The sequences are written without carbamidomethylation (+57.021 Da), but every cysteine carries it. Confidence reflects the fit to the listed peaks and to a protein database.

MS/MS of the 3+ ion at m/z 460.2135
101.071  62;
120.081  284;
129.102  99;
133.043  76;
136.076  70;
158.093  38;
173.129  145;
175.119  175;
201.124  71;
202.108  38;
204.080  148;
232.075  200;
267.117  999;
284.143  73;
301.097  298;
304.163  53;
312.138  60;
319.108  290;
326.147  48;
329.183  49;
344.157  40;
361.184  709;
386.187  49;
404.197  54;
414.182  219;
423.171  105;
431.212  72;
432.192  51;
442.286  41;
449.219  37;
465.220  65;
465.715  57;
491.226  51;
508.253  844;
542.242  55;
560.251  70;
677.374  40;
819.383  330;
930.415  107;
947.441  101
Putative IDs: not identified
Observed mass: 1377.619 Da

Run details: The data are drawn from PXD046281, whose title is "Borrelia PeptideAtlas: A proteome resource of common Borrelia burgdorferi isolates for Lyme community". Sample: Borreliella burgdorferi.